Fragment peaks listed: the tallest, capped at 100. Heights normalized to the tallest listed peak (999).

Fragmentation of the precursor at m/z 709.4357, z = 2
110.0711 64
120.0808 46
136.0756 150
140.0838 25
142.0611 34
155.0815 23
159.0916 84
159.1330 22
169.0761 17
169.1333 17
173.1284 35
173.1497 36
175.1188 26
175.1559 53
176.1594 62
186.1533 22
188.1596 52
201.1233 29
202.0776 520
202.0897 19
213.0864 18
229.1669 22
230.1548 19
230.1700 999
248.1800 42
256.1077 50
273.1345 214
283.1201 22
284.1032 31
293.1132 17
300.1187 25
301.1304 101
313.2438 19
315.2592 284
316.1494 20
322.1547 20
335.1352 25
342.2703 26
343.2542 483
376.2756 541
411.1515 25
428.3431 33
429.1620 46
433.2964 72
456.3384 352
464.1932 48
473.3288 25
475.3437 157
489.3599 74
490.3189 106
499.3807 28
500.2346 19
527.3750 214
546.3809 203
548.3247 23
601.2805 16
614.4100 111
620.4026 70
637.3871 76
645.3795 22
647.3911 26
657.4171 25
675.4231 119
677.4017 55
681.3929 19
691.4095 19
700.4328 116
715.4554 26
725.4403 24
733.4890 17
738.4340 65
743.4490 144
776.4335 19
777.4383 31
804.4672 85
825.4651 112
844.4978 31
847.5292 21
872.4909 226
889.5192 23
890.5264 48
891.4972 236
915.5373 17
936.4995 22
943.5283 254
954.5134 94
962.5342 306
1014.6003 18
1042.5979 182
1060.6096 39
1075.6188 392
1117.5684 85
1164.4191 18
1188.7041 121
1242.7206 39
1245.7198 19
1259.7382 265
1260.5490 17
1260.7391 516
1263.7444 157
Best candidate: (tmt)-LSAEIEGIK(tmt)
P(correct): 75%
Could also be: (tmt)-LSAIEEGIK(tmt) [20%]
These differ by one swap of neighbours.
Measured neutral mass: 1416.857 Da
Assignments, taking the likeliest candidate:
cleaved tag	230.17
a1	315.26
b1	343.25
y1	376.28
a3	473.33
y2	489.36
y3	546.38
y4-H2O	657.42
y4	675.42
p-H2O++	700.43
a5	715.46
b5-H2O	725.44
b5	743.45
a6	844.50
b6	872.49
a8	1014.60
b8	1042.60
y8	1075.62

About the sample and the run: Taxonomy: Chryseobacterium sp. P567. Experimental condition: strain: WX1; material: cells; time: 24 h; medium: doxycycline degradation medium. Protease used: trypsin. Peptides were fragmented with HCD and the spectra were recorded on Orbitrap Exploris 480.